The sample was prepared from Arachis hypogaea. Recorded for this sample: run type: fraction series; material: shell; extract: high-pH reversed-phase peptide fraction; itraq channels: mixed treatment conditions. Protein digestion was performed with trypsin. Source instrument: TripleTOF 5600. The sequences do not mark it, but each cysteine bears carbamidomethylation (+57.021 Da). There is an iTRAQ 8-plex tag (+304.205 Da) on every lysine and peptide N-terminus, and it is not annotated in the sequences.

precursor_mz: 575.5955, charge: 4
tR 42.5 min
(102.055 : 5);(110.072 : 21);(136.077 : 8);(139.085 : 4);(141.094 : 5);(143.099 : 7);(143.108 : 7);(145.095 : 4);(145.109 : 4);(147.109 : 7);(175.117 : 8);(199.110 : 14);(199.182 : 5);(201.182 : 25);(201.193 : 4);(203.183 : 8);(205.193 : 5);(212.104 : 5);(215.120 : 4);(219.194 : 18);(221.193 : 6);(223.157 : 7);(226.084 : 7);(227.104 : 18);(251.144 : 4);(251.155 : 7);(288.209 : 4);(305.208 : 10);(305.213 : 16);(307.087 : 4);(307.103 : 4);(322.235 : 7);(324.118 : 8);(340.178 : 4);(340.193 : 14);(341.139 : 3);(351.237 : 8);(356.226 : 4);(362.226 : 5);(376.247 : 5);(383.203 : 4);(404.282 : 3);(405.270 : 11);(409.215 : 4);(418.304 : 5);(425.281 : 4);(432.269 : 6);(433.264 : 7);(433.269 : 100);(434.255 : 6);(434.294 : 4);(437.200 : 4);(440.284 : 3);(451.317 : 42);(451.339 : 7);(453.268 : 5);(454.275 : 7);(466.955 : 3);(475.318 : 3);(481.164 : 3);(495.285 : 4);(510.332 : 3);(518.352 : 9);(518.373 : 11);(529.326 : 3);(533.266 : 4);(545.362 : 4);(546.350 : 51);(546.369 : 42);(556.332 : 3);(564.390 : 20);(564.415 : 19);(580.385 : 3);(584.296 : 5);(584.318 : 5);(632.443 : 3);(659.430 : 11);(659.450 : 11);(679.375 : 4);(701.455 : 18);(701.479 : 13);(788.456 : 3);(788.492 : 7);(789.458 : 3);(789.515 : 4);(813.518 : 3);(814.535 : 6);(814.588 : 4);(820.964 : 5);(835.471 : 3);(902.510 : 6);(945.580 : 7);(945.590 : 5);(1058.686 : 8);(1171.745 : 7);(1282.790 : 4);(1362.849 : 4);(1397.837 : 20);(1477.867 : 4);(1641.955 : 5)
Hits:
  QLIENPELLMLHLK [99%]
Chemical formula: C91[13C]14H179N25[15N]2O27S | Calculated monoisotopic mass: 2298.3595 Da | Share of listed intensity explained: 44% | Bond coverage: 12 of 13
Fragment assignments: 451.317: y1 | 564.390: y2 | 701.455: y3 | 351.237: y3++ | 814.535: y4 | 945.590: y5 | 1058.686: y6 | 1171.745: y7 | 1397.837: y9 | 820.964: y11++ | 433.269: b1 | 546.350: b2 | 659.430: b3 | 788.492: b4 | 902.510: b5 | 434.294: y1-NH3 | 1282.790: y8-H2O | 529.326: b2-NH3 | 405.270: a1 | 518.352: a2 | 453.268: internal-PELL | 102.055: immonium E | 110.072: immonium H | 305.213: whole tag